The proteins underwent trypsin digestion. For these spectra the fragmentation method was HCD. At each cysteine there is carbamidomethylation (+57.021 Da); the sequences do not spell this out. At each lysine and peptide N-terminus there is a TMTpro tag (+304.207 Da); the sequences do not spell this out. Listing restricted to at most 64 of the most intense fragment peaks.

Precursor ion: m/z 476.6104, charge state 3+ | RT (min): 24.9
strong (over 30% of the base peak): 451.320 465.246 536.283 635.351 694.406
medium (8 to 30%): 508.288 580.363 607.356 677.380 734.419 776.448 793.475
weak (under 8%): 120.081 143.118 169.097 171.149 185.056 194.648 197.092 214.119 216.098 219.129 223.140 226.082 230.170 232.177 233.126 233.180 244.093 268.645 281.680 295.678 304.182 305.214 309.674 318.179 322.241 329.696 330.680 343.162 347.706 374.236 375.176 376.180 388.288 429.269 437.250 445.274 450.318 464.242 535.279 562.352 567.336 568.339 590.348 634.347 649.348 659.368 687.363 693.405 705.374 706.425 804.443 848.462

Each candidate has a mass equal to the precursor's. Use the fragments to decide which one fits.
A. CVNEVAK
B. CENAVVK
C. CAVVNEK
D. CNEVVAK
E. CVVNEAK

C, that is, CAVVNEK. Ion types: b and y; matched: 2 for A, 2 for B, 10 for C, 2 for D and 2 for E.

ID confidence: 99%
Annotation: y1+ at 451.320 | y2+ at 580.363 | y3+ at 694.406 | y3++ at 347.706 | y4+ at 793.475 | b1+ at 465.246 | b2+ at 536.283 | b3+ at 635.351 | b4+ at 734.419 | b5+ at 848.462 | y2-H2O+ at 562.352 | y2-H2O++ at 281.680 | y3-NH3+ at 677.380 | y4-NH3+ at 776.448 | a1+ at 437.250 | a2+ at 508.288 | a3+ at 607.356 | a4+ at 706.425 | int(VN) at 214.119 | int(NE-CO) at 216.098 | int(NE-H2O) at 226.082 | int(NE) at 244.093 | int(VNE) at 343.162 | intact tag at 305.214